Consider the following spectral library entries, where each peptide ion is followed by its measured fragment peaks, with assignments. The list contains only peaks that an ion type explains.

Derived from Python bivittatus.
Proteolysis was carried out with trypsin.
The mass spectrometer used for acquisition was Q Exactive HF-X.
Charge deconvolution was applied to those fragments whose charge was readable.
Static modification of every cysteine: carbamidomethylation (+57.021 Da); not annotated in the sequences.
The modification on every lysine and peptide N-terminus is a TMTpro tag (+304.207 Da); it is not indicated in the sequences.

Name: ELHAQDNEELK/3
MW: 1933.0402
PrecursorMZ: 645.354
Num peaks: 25
110.072 82 imm(H)
200.103 6 internal AQ
305.214 17 intact tag
434.257 37 b1
451.320 64 y1
519.346 7 a2
547.341 69 b2
656.404 40 a3
675.437 6 y3-H2O
684.399 100 b3
693.447 21 y3
755.437 36 b4
804.479 7 y4-H2O
822.490 9 y4
855.500 6 a5
883.495 21 b5
936.533 10 y5
998.521 31 b6
1051.557 11 y6
1095.535 6 b7-NH3
1112.563 18 b7
1213.611 7 a8
1241.607 18 b8
1353.624 6 b9-NH3
1370.648 16 b9
Probability correct: 99%